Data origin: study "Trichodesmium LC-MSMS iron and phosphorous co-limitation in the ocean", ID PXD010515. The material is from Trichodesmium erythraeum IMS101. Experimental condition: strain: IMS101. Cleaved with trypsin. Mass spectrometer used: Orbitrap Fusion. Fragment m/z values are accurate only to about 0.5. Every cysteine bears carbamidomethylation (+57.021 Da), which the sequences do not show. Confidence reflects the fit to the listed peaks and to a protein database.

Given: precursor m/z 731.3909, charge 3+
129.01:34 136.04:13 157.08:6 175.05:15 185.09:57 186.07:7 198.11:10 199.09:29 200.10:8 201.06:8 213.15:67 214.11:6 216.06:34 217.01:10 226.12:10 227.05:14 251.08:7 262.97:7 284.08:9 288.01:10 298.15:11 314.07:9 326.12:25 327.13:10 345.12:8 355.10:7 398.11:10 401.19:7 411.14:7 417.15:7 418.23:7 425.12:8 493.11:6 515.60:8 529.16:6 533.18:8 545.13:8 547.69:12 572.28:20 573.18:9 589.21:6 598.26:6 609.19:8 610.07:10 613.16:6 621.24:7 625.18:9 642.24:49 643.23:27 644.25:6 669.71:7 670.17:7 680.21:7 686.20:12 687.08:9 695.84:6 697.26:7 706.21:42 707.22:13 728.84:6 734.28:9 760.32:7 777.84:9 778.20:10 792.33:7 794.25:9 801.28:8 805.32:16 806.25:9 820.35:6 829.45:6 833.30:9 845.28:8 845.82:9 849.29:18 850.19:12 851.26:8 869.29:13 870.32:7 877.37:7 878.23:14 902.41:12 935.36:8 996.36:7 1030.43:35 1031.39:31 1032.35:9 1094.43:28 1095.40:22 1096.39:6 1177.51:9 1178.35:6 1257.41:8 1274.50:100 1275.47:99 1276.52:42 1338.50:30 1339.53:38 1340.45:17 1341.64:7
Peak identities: 136.04 -> immonium Y; 157.08 -> y1-H2O; 175.05 -> y1; 185.09 -> a2; 213.15 -> b2; 298.15 -> a3; 326.12 -> b3; 547.69 -> y8^2; 598.26 -> b11^2; 609.19 -> y4; 669.71 -> y10^2; 706.21 -> y5; 707.22 -> y5 iso1; 734.28 -> y11^2; 777.84 -> y12^2; 792.33 -> b14^2; 869.29 -> y6; 870.32 -> y6 iso1; 877.37 -> y14^2; 1094.43 -> y8; 1095.40 -> y8 iso1; 1338.50 -> y10
Call: VIIIAESKPFPQYPWTM(+15.99)R
Confidence: 0.99
Molecular formula: C104H158N24O26S; Precursor error: +0.4 ppm; Intensity explained: 27%; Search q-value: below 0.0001; Taxon: Trichodesmium erythraeum; Measured neutral mass: 2191.151 Da; Order taken from the database: V1-I2, A5-E6, P9-F10, W15-M17